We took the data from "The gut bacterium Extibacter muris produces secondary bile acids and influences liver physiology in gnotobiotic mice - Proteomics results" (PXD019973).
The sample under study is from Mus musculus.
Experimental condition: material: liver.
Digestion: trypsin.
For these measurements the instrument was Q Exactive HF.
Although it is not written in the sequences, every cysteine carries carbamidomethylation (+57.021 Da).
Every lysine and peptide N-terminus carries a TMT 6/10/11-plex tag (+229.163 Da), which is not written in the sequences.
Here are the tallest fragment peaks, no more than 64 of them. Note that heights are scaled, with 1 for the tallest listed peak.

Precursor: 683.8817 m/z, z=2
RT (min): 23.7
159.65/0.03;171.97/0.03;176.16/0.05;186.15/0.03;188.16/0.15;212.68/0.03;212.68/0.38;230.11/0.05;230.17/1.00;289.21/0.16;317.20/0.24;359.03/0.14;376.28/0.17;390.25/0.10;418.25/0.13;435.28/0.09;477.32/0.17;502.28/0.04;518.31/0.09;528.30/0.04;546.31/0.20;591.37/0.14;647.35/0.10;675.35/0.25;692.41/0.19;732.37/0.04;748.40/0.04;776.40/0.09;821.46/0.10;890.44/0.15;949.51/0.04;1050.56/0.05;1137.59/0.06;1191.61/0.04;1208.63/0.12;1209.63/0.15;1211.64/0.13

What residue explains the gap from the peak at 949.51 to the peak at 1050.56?
gap=101.05; residue=threonine (T); residue mass=101.05

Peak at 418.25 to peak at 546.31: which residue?
Here the gap is 128.06, a match for glutamine (Q) with its residue mass of 128.06.

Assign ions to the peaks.
376.28  y1
477.32  y2
591.37  y3
692.41  y4
821.46  y5
949.51  y6
1050.56  y7
317.20  b1
418.25  b2
546.31  b3
675.35  b4
776.40  b5
890.44  b6
528.30  b3-H2O
289.21  a1
390.25  a2
518.31  a3
647.35  a4
748.40  a5
230.11  internal TQ
230.17  whole tag

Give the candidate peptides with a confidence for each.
{"STQETNTK": "99%"}